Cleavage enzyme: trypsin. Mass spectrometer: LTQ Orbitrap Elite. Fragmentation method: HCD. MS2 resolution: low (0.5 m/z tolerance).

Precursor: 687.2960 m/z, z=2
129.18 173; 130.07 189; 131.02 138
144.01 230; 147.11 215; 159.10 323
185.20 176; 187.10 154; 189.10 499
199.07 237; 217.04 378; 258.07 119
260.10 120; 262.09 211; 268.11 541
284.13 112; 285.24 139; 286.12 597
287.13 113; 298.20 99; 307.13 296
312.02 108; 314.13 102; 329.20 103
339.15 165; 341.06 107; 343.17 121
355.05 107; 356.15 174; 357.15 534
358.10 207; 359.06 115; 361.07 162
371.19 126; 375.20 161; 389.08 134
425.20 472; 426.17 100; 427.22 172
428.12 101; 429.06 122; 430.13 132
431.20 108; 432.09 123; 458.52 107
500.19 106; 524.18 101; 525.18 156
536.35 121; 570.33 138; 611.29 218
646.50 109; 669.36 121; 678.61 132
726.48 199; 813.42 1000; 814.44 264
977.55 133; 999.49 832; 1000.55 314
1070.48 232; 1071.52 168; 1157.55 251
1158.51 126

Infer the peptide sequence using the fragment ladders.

Precursor: m/z 687.2960; charge: 2+; neutral mass: 1372.577 Da.

y series (read from the C-terminus; start 19.018, water plus a proton):
y1 147.11: +128.09 = K/Q
y2 262.09: +114.98 = D
y3 425.20: +163.11 = Y
y4 524.18: +98.98 = V
y5 611.29: +87.11 = S
y7 813.42: +202.13 = a gap (could be A + M, or C + V, or D + S, or T + T, in either order)
y8 999.49: +186.07 = W
y9 1070.48: +70.99 = A
y10 1157.55: +87.07 = S
The gap from the last y ion to the whole peptide (MH+) is 216.03, which corresponds to a gap (could be C + L/I, or D + T, or E + S, in either order)

Reading from the N-terminal end, the b series starts at a proton (1.007):
b2 217.04: +216.03 = a gap (could be C + L/I, or D + T, or E + S, in either order)
b4 375.20: +158.16 = a gap (could be A + S, or G + T, in either order)

These singly charged ions give only part of the sequence: <216.03>SAW<202.13>SVYD(K/Q).

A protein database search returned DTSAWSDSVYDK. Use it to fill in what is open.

- DT: calculated 216.075, observed 216.03
- SD: calculated 202.059, observed 202.13
Calculated mass 1372.578 Da; observed 1372.577 Da.

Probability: 0.99
Marked peaks:
- y1, 147.11
- y2, 262.09
- y3, 425.20
- y4, 524.18
- y5, 611.29
- y7, 813.42
- y8, 999.49
- y8^2, 500.19
- y9, 1070.48
- y10, 1157.55
- b2, 217.04
- b4, 375.20
- y1-H2O, 129.18
- y1-NH3, 130.07
- b2-H2O, 199.07
- b3-H2O, 286.12
- b4-H2O, 357.15
- a2, 189.10
- immonium W, 159.10
- y3 M+1, 426.17
- y7 M+1, 814.44
- y8 M+1, 1000.55
- y9 M+1, 1071.52
- y10 M+1, 1158.51